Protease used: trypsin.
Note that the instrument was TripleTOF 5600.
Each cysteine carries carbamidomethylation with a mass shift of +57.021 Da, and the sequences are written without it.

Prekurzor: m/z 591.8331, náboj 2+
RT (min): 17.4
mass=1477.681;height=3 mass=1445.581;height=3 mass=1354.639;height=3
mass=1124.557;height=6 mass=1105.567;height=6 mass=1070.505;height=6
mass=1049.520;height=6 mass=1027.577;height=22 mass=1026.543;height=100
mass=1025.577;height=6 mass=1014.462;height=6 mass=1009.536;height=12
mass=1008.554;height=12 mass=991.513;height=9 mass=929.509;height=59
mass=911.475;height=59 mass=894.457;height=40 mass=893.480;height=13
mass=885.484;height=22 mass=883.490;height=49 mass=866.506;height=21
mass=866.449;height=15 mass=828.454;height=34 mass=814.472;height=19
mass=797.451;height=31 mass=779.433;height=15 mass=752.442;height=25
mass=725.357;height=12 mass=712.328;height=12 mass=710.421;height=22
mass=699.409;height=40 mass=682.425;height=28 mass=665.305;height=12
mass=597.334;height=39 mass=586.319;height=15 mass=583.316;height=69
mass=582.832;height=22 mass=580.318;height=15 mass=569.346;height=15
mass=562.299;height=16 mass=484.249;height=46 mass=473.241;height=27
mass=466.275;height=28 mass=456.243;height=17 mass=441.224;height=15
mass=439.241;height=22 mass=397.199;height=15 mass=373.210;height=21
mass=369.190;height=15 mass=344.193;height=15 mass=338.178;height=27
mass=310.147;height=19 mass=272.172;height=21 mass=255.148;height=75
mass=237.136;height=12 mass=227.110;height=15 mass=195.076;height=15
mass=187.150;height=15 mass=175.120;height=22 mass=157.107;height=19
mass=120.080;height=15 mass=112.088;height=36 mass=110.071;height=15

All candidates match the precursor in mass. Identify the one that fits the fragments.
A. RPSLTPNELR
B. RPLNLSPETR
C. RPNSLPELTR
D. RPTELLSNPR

D, that is, RPTELLSNPR. Counting the matched b and y ions gives 4 for A, 4 for B, 4 for C and 14 for D.

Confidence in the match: almost certain
Matched peaks: immonium R-NH3 (112.088); y(1)-H2O+ (157.107); y(1)+ (175.120); b(2)-NH3+ (237.136); y(2)-NH3+ (255.148); y(2)+ (272.172); b(3)-NH3+ (338.178); y(3)-NH3+ (369.190); b(8)++ (456.243); y(4)+ (473.241); b(4)+ (484.249); b(5)-NH3+ (580.318); precursor-H2O++ (582.832); precursor-NH3++ (583.316); y(5)+ (586.319); b(5)+ (597.334); a(6)+ (682.425); y(6)+ (699.409); b(6)+ (710.421); b(7)-H2O+ (779.433); b(7)+ (797.451); y(7)+ (828.454); b(8)-H2O+ (893.480); b(8)-NH3+ (894.457); y(8)+ (929.509); b(9)-NH3+ (991.513); b(9)+ (1008.554); y(9)-NH3+ (1009.536); y(9)+ (1026.543)